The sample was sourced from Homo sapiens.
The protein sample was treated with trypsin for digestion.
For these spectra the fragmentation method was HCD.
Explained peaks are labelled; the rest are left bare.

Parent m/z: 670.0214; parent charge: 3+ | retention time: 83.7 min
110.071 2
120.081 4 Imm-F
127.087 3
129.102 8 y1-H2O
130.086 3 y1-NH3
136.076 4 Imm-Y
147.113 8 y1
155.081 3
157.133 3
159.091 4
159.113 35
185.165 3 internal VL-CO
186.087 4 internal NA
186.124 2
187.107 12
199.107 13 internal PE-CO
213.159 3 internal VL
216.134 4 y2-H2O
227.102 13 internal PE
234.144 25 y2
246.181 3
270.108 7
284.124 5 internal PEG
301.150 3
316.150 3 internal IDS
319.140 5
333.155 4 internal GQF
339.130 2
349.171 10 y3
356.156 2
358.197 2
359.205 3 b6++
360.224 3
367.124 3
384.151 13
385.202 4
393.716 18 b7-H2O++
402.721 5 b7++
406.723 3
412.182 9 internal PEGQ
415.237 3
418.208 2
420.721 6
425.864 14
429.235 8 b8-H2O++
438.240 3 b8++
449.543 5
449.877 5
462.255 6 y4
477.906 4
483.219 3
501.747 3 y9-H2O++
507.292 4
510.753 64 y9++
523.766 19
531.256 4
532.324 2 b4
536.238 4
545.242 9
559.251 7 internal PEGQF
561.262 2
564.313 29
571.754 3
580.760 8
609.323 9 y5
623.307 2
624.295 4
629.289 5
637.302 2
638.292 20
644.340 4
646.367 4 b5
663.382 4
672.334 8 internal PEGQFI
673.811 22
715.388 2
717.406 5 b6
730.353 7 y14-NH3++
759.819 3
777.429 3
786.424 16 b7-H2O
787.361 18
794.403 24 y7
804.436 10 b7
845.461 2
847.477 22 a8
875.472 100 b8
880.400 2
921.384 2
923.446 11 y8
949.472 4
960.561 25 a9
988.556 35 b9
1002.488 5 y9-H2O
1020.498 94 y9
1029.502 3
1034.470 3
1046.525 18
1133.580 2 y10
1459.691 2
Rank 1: YRVLNASAIPEGQFIDSK 99%
Cleavages seen: 13 of 17 | Protein: Myosin-3 (MYH3, P11055) | Species: Homo sapiens